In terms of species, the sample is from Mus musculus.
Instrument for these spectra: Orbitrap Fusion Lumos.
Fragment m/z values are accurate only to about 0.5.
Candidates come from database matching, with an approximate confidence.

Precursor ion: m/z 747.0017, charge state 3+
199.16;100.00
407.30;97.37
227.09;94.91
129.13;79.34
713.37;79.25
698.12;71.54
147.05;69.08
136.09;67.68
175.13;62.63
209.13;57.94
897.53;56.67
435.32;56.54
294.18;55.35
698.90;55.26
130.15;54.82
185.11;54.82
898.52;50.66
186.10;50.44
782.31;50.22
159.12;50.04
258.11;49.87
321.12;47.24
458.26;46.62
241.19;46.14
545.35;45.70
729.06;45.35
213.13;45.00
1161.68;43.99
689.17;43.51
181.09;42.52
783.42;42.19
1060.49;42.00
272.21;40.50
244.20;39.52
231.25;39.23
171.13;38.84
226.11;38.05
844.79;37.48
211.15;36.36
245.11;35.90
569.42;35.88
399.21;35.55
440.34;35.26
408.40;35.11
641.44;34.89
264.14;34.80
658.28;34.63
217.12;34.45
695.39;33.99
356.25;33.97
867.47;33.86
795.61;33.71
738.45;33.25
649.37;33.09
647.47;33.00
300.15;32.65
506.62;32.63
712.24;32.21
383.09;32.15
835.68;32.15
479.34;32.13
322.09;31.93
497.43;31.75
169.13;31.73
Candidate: EPIIVNGQETYDS(ph)PASHSSK
Posterior probability: 0.95
Could also be: none close
Modifications: phosphorylation on S13
Matched intensity: 21%
Neutral mass: 2237.983 Da
Order not shown by the fragments: E1-P2, I3-S13, P14-A15
Interpreted peaks:
129.13: y1-H2O
136.09: Y immonium
147.05: y1
199.16: a2
227.09: b2
321.12: y3
458.26: y4
545.35: y5
713.37: y7